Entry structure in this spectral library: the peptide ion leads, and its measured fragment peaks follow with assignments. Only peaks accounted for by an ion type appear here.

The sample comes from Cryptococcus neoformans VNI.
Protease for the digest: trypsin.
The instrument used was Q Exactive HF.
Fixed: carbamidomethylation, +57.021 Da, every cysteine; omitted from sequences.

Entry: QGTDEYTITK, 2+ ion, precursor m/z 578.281
74.06 36 Imm-T
84.05 11 Imm-E-H2O
84.08 26 Imm-K-NH3
86.10 26 Imm-L/I
88.04 23 Imm-D
101.07 28 a1
101.11 10 Imm-K
129.10 47 y1-H2O
130.09 11 y1-NH3
136.08 19 Imm-Y
147.11 80 y1
169.06 12 b2-NH3
186.09 18 b2
245.08 13 int DE
248.16 96 y2
270.11 20 b3-NH3
361.24 27 y3
384.15 25 b4-H2O
385.13 32 b4-NH3
462.29 50 y4
514.18 18 b5-NH3
569.27 100 prec-H2O 2+
625.35 60 y5
754.40 33 y6
Certainty: 99%